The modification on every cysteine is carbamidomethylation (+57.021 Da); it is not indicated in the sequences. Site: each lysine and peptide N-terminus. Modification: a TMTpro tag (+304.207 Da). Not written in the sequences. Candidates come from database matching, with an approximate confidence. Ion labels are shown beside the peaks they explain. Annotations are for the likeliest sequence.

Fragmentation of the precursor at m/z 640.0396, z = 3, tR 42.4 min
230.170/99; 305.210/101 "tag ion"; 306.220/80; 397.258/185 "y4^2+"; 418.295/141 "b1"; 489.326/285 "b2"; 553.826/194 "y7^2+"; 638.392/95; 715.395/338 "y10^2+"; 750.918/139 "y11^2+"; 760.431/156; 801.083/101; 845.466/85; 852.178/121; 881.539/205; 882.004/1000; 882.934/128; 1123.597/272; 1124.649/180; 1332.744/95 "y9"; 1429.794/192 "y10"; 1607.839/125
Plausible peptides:
- IAPPETPDSKVR, probability 0.90
Modifications: only the fixed ones; Molecular formula: C73[13C]14H146N18[15N]4O25; Bonds covered: 5 of 11; Residues whose order the peaks leave open: P4-E5, T6-D8, S9-R12

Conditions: Organisms in this study: Homo sapiens and Bos taurus. Tryptic digests labelled with TMTpro, quenched/treated with Tris, hydroxylamine or methylamine (or methanol, ammonium hydroxide for protein mix, 3 h); channels pooled and phosphopeptides enriched with magnetic Zr IMAC beads; LC-MS/MS on Orbitrap Ascend. The sample: strain: Expi293; material: cell line tryptic peptides; treatment: Tris quench. Protease: trypsin. Recorded with HCD fragmentation (instrument: Orbitrap Ascend).